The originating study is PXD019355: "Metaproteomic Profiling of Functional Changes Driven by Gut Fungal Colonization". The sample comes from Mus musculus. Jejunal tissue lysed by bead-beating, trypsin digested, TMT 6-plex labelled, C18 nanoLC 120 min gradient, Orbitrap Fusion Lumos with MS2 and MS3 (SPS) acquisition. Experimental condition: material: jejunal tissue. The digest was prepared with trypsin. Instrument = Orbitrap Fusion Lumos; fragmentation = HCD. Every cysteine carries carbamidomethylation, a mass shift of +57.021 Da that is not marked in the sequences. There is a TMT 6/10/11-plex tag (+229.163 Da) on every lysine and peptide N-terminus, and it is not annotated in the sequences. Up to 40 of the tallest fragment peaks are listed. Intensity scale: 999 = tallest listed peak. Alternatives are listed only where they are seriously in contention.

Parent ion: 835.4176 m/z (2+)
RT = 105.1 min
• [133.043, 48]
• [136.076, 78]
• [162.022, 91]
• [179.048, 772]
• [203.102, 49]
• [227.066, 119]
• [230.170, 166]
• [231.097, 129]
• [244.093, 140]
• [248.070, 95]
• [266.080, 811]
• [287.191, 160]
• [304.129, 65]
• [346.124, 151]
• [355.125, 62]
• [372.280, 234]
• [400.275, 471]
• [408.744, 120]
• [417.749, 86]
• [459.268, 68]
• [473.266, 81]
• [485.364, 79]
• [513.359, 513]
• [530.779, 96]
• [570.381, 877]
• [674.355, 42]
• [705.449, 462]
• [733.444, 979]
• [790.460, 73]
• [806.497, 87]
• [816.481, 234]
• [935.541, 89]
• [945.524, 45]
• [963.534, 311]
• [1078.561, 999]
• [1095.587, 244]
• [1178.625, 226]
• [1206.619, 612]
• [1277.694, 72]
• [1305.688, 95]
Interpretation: GILGYTEDQVVSC
Estimated probability: 99%
Error: -1.5 ppm; Matched intensity: 88%; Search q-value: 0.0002
Assignments: 179.05 is y1; 266.08 is y2; 287.19 is b1; 400.28 is b2; 513.36 is b3; 570.38 is b4; 733.44 is b5; 963.53 is b7; 1078.56 is b8; 1206.62 is b9; 1305.69 is b10; 248.07 is y2-H2O; 816.48 is b6-H2O; 945.52 is b7-H2O; 372.28 is a2; 485.36 is a3; 705.45 is a5; 935.54 is a7; 1178.63 is a9; 1277.69 is a10; 203.10 is internal-TE-CO; 231.10 is internal-TE; 244.09 is internal-DQ; 346.12 is internal-TED; 133.04 is immonium C(cam); 136.08 is immonium Y; 230.17 is tag ion